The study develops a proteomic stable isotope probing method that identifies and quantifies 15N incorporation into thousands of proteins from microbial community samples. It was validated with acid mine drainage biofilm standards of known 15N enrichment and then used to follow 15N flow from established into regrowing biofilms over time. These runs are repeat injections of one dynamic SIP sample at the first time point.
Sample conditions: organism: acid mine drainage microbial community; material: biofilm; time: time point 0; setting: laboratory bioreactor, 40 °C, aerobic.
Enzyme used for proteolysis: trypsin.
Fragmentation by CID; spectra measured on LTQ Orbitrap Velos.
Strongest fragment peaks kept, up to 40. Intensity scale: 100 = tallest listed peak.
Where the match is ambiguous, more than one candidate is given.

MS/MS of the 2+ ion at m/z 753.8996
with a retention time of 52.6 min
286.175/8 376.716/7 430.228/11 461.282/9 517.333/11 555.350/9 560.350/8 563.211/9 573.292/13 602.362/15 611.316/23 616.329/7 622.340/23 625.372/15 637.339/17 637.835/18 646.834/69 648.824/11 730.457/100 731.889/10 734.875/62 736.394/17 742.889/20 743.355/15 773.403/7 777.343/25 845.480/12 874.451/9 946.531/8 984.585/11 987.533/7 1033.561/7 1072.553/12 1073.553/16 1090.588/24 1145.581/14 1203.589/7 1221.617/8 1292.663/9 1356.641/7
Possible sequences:
1. TIAMGSTDGLVRGTK [very high, 99%]
Modifications: none; Precursor mass error: -1.7 ppm; Bond coverage: 9 of 14
Fragment ions: b3 at 286.175, y4 at 461.282, y5 at 560.350, y12^2 at 611.316, y13^2 at 646.834, y7 at 730.457, b8 at 777.343, y8 at 845.480, y9 at 946.531, y10 at 1033.561, y11-17 at 1073.553, y11 at 1090.588, y12 at 1221.617, y13 at 1292.663